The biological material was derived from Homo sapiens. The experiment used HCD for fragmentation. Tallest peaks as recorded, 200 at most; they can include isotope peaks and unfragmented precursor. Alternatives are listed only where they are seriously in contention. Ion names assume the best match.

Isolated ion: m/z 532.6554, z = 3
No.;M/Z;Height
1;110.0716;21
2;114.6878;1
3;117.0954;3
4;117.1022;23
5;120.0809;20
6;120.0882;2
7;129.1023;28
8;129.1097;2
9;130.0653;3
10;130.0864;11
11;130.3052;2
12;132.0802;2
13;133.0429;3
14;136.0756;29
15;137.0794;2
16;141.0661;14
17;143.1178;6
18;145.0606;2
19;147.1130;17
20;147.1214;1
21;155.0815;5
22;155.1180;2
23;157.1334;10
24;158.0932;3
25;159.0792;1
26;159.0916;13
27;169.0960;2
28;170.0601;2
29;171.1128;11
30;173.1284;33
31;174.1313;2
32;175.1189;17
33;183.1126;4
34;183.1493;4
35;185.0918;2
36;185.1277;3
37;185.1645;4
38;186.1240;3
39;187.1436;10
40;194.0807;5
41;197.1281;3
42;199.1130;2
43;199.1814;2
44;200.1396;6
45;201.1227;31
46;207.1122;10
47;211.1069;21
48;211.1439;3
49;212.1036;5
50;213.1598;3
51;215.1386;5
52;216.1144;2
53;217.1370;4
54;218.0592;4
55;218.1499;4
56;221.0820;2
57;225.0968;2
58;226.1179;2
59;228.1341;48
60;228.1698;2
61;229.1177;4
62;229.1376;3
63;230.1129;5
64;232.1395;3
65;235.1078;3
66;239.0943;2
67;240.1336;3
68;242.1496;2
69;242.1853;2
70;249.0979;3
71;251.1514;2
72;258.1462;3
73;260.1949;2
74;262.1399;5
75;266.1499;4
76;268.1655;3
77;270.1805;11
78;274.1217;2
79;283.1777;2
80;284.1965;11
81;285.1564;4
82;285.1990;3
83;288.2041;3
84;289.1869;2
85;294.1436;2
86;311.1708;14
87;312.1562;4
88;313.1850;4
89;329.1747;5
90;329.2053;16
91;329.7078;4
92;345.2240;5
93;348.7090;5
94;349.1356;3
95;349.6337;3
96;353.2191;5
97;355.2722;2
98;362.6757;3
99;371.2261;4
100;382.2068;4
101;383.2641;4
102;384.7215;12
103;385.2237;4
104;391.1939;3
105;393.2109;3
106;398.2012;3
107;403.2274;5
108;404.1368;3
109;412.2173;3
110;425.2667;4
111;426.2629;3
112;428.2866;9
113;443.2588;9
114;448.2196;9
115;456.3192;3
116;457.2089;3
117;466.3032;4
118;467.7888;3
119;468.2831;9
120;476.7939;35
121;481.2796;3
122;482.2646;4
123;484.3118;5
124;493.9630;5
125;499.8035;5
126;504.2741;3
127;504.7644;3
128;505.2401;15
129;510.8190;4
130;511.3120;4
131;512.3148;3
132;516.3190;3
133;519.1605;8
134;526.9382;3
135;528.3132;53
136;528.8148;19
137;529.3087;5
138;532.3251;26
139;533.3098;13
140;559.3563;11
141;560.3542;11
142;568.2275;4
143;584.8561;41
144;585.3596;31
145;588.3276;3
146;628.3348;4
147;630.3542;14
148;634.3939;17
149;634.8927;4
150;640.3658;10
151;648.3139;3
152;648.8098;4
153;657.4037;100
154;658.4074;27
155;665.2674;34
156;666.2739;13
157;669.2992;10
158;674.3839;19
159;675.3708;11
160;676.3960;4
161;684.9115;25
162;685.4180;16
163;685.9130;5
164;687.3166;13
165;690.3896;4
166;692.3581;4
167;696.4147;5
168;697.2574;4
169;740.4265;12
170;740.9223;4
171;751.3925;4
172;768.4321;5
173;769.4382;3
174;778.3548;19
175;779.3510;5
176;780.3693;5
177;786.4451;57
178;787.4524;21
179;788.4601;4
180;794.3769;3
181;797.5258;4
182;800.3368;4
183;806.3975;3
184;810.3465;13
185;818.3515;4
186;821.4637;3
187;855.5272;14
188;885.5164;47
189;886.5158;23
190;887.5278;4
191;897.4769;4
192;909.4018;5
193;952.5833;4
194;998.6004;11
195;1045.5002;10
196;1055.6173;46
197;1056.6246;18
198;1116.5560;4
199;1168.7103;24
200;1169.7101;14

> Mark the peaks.
175.12 y1 +R, 232.14 y2 +G, 345.22 y3 +L, 560.35 y5 +SK, 657.40 y6 +P, 329.21 y6(2+), 786.45 y7 +E, 885.52 y8 +V, 443.26 y8(2+), 998.60 y9 +L, 499.80 y9(2+), 1055.62 y10 +G, 528.31 y10(2+), 1168.71 y11 +L, 584.86 y11(2+), 634.39 y12(2+) +V, 684.91 y13(2+) +T, 228.13 b2 +VQ, 158.09 y1-17, 768.43 y7-18, 384.72 y7-18(2+), 676.40 y13-17(2+), 740.43 y14-17(2+), 211.11 b2-17, 311.17 b3-18, 312.16 b3-17, 200.14 a2, 143.12 int(LG-28), 171.11 int(LG), 173.13 int(TV-28), 183.11 int(TV-18), 185.09 int(PS), 185.16 int(VL-28), 201.12 int(TV), 212.10 int(QT-18), 213.16 int(VL), 229.12 int(VE), 230.11 int(QT), 242.19 int(KL), 270.18 int(VLG), 284.20 int(LGL), 313.19 int(PSK), 371.23 int(TVLG), 383.26 int(VLGL), 174.13 int(TV-28) isotope, 229.14 b2 isotope, 285.20 int(LGL) isotope, 329.71 y6(2+) isotope, 385.22 y7-18(2+) isotope, 528.81 y10(2+) isotope, 585.36 y11(2+) isotope, 634.89 y12(2+) isotope, 658.41 y6 isotope, 685.42 y13(2+) isotope, 740.92 y14-17(2+) isotope, 769.44 y7-18 isotope, 787.45 y7 isotope, 788.46 y7 2nd isotope, 886.52 y8 isotope, 1056.62 y10 isotope, 1169.71 y11 isotope

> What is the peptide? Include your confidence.
VQTVLGLVEPSKLGR
Assignment confidence: 99%
Lower-ranked matches: nothing close

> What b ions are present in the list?
b2.

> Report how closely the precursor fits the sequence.
Calc. m/z 532.6542, error +2.3 ppm.

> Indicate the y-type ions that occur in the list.
y1, y2, y3, y5, y6, y7, y8, y9, y10, y11, y12 and y13.

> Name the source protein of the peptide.
N-acetyltaurine hydrolase (PTER, Q96BW5), residues 8 to 22.